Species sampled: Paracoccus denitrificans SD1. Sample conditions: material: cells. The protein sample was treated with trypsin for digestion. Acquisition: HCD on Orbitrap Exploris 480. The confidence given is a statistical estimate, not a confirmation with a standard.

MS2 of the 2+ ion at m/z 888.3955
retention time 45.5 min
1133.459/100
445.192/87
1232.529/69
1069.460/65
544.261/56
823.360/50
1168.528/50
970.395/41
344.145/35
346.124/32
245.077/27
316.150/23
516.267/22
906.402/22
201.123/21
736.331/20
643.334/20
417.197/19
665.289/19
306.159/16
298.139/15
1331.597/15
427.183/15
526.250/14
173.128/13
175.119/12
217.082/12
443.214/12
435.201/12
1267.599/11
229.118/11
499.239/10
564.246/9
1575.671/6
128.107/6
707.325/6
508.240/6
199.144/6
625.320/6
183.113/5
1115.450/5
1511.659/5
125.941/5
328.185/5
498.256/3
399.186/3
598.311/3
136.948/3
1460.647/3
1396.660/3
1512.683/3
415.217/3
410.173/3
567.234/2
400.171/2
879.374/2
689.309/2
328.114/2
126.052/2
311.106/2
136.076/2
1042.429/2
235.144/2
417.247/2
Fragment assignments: 1133.459 [y9], 445.192 [b4], 1232.529 [y10], 1069.460 [y9-64], 544.261 [b5], 823.360 [y7], 1168.528 [y10-64], 970.395 [y8], 344.145 [internal-DEV], 346.124 [internal-TDE], 245.077 [internal-DE], 316.150 [b3], 516.267 [a5], 906.402 [y8-64], 201.123 [b2], 736.331 [y6], 643.334 [b6], 417.197 [a4], 665.289 [y5], 306.159 [y2], 298.139 [b3-18], 1331.597 [y11], 427.183 [b4-18], 526.250 [b5-18], 173.128 [a2], 175.119 [y1], 217.082 [internal-TD], 443.214 [internal-DEVV], 435.201 [y3], 1267.599 [y11-64], 229.118 [internal-EV], 564.246 [y4], 1575.671 [y13], 199.144 [internal-VV], 625.320 [b6-18], 183.113 [b2-18], 1115.450 [y9-18], 1511.659 [y13-64], 328.185 [internal-EVV], 1460.647 [y12], 410.173 [internal-VYM[Oxidation]], 567.234 [y9^2+], 328.114 [internal-TDE-18], 311.106 [internal-YM[Oxidation]], 136.076 [Imm-Y]
Candidate: VTDEVVYM[Oxidation]SATEEMR
Certainty: 0.99
Lower-ranked matches: nothing close
Mods: oxidation on M8 | Chemical formula: C73H118N18O29S2 | Monoisotopic mass: 1774.7754 Da | Cleavages seen: 13 of 14 | From protein: DNA-directed RNA polymerase subunit beta (rpoB, A1B015) | Position in protein: 623-637 | Organism: Paracoccus denitrificans | Neutral mass: 1774.776 Da | Order not fixed by the main ion series: V1-T2